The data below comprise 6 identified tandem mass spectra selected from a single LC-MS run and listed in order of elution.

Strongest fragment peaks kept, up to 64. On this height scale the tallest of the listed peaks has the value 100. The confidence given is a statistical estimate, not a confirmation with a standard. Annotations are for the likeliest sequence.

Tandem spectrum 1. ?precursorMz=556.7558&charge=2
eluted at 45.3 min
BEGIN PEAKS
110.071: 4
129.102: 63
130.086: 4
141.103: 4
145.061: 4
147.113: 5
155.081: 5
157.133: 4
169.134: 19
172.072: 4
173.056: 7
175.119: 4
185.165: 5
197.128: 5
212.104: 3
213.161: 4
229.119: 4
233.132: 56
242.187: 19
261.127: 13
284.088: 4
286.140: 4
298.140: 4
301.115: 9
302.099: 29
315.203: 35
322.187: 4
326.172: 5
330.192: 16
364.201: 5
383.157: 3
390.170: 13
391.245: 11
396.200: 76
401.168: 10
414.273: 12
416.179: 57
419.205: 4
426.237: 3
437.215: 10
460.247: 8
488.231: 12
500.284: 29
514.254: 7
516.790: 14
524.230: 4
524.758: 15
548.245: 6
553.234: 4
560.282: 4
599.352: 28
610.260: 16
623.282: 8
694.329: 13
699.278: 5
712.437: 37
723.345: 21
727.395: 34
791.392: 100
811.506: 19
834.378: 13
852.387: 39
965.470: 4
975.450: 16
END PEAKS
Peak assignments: imm H (110.071), b2-64 (197.128), PGG internal (212.104), a2 (233.132), b2 (261.127), y4-18 (301.115), b3-64 (326.172), b3 (390.170), y5 (416.179), EIGH internal (437.215), prec-64^2 (524.758), prec-17^2 (548.245), y6 (553.234), b5 (560.282), y7 (610.260), y8 (723.345), y9-18 (834.378), y9 (852.387)
Interpretation: M[+15.9949]IEIGHPGGGE
Match probability: 0.99
Modified residues: oxidation on M1; Formula: C46H73N13O17S; Explained intensity: 29%; Cleavages seen: 5 of 10; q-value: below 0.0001
Likely interfering peptide: NGEVLVGQPAK, charge 2, m/z 556.31; its peaks: y1 (147.113), b2 (172.072), y3 (315.203), y5 (500.284), y6 (599.352), y7 (712.437), y8 (811.506)

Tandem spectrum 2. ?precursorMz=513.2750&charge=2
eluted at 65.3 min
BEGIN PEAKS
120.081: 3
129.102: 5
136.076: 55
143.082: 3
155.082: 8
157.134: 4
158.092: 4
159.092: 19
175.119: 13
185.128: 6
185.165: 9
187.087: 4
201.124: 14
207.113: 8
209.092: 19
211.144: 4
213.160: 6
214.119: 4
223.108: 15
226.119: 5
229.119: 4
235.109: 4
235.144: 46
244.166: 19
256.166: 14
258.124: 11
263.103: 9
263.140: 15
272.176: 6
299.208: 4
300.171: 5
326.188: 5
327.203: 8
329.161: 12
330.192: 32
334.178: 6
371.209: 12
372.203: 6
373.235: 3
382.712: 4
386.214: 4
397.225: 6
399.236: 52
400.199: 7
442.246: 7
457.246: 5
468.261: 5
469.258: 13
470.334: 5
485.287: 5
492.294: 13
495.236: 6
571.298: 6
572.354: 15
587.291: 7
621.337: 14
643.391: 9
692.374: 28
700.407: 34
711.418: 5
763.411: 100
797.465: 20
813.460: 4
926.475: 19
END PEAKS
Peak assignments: imm F (120.081), imm Y (136.076), y1-17 (158.092), y1 (175.119), a2 (235.144), b2 (263.140), b3 (334.178), y4 (492.294), y5 (621.337), y6 (692.374), y7 (763.411), y8 (926.475)
Interpretation: VYAAEAFVR
Match probability: 0.99
Modified residues: none; Formula: C48H72N12O13; Explained intensity: 39%; Cleavages seen: 6 of 8; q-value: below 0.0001
Likely interfering peptide: DLPGAGGLAVR, charge 2, m/z 513.29; its peaks: b2 (229.119), y6 (572.354), y7 (643.391), y8 (700.407), y9 (797.465)

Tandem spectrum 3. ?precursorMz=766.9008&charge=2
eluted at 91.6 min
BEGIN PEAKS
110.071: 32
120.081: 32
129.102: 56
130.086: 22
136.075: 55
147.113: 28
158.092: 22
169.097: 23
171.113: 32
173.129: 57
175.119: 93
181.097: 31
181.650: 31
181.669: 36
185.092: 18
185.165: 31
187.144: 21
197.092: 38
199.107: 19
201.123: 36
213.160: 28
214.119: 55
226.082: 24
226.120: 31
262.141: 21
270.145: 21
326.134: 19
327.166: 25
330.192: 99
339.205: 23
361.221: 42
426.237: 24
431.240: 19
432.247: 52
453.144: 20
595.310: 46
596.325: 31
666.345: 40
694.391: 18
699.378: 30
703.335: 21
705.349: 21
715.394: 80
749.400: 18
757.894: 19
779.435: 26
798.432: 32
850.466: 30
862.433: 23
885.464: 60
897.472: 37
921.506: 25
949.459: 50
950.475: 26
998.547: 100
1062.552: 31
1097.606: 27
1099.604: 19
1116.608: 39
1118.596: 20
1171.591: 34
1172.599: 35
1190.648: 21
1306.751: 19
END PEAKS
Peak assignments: y1-17 (158.092), a2 (173.129), y1 (175.119), b2 (201.123), y6 (715.394), prec-18^2 (757.894), y7-64 (798.432), y7 (862.433), y8-64 (885.464), y8 (949.459), y9-64 (998.547), y9 (1062.552)
Interpretation: SLGNVLSM[+15.9949]PAMLQR
Match probability: 0.90
Modified residues: oxidation on M8; Formula: C64H113N19O20S2; Explained intensity: 27%; Cleavages seen: 6 of 13; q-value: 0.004

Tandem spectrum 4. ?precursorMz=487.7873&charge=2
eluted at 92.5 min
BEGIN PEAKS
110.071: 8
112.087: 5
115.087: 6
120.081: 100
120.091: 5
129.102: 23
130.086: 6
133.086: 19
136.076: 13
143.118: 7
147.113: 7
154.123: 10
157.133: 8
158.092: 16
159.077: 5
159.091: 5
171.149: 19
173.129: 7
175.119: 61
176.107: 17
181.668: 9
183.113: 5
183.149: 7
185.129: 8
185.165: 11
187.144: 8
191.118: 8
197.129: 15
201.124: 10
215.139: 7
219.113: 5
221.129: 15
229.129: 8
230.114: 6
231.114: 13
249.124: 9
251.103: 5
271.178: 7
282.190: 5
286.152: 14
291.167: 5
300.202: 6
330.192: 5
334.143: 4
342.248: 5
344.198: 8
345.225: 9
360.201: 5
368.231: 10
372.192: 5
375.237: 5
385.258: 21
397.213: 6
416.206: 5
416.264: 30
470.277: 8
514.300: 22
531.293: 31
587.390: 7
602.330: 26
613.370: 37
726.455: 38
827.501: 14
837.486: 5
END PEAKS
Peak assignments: imm R-17 (112.087), imm F (120.081), y1-17 (158.092), y1 (175.119), TL-28 internal (187.144), TL-18 internal (197.129), TL internal (215.139), a2 (221.129), b2-18 (231.114), b2 (249.124), y2-17 (271.178), b3-18 (344.198), y3-17 (368.231), y3 (385.258), y4 (514.300), y5 (613.370), y6 (726.455), y7 (827.501)
Interpretation: FTLVEPLR
Match probability: 0.99
Modified residues: none; Formula: C46H75N11O12; Explained intensity: 49%; Cleavages seen: 6 of 7; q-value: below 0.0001

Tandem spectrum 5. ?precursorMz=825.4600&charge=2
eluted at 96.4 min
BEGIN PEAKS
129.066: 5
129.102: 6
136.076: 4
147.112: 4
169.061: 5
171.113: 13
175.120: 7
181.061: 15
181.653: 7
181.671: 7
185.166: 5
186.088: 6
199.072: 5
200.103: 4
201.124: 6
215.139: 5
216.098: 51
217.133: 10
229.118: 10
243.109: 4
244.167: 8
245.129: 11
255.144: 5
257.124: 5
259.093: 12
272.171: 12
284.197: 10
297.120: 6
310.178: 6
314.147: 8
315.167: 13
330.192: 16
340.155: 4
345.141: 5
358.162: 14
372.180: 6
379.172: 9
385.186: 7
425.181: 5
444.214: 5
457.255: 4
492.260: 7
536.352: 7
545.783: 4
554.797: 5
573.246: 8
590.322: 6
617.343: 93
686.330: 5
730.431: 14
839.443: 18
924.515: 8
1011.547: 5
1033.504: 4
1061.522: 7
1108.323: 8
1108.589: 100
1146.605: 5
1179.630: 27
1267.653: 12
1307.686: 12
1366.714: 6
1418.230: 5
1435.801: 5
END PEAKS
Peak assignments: y1-18 (129.102), imm Y (136.076), y1 (147.112), b2 (171.113), b3 (284.197), y2 (310.178), y4 (536.352), y7 (839.443), y12 (1267.653), y13 (1366.714)
Interpretation: VAIVGSGNISTDLLYK
Match probability: 0.90
Modified residues: none; Formula: C74H124N18O24; Explained intensity: 12%; Cleavages seen: 7 of 15; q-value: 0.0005
Likely interfering peptide: SQVEEIIGQGQQAPSGHIPFTPR, charge 3, m/z 826.09; its peaks: y1 (175.120), b2 (216.098), y2 (272.171), b3 (315.167), y5 (617.343), b6 (686.330), y10 (1108.589), y11 (1179.630), y12 (1307.686)

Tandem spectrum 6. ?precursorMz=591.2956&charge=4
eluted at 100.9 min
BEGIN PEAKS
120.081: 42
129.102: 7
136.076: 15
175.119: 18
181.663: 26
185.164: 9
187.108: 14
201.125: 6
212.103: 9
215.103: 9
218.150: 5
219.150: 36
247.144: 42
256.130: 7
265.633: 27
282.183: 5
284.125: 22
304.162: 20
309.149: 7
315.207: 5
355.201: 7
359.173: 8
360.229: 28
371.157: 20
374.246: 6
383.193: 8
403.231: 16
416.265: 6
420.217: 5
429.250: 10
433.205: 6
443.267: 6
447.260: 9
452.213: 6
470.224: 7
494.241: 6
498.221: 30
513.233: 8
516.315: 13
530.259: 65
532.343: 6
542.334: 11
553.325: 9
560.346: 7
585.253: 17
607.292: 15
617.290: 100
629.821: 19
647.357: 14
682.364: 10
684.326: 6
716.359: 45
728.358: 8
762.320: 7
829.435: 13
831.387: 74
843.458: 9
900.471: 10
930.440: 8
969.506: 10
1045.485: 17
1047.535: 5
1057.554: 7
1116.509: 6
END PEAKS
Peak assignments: imm F (120.081), y1 (175.119), y4 (416.265), y11^3 (420.217), y5 (553.325), y11^2 (629.821), y6 (682.364), b8 (728.358), y7 (829.435), y8 (900.471), y9 (1047.535)
Interpretation: KPGETGGTFSAAPNFAFEHAAVR
Match probability: 0.90
Modified residues: none; Formula: C106H156N30O32; Explained intensity: 14%; Cleavages seen: 9 of 22; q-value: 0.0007
Likely interfering peptide: VFLLSPADVDVSPEER, charge 3, m/z 591.64; its peaks: b2 (247.144), y2 (304.162), b3 (360.229), y3 (433.205), y4 (530.259), b5 (560.346), y5 (617.290), y6 (716.359), y7 (831.387), b8 (843.458), y9 (1045.485), b10 (1057.554)

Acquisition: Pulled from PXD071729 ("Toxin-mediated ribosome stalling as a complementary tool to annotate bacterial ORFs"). Sample origin: Mycobacterium tuberculosis H37Rv. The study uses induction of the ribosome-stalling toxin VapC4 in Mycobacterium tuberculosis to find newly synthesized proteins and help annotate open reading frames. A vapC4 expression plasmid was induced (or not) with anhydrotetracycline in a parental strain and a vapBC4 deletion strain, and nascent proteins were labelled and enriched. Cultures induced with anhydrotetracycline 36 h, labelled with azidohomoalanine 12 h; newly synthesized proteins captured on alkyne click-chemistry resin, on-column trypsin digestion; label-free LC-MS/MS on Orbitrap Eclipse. The proteins underwent trypsin digestion. MS/MS acquired on Orbitrap Eclipse.